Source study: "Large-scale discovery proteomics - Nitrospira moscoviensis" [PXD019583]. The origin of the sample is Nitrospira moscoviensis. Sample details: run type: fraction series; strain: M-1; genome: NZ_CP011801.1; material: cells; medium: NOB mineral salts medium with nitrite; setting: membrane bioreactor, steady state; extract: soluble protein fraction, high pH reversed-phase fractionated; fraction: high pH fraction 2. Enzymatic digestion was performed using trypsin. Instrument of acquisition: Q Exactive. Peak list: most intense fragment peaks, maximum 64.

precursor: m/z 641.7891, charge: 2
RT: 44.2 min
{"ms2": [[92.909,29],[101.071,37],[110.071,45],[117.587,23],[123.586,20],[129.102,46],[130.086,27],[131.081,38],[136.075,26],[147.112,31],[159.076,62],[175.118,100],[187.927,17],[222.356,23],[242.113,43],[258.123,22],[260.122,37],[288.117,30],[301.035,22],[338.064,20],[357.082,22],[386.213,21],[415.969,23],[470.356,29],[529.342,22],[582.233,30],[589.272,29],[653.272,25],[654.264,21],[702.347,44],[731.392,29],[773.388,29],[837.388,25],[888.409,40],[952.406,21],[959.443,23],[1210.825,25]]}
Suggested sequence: SATADALAM[+15.9949]EMR, low; or SATADALAMEM[+15.9949]R, low
The doubt is over which residue is modified.
Precursor neutral mass: 1281.564 Da
Matched peaks, assuming the first: a2 (131.08); b2 (159.08); y1 (175.12); b3-18 (242.11); b3 (260.12); int(TAD) (288.12); y4 (582.23); y11-18^2 (589.27); y5 (653.27); y7-64 (773.39); y7 (837.39); y8 (952.41)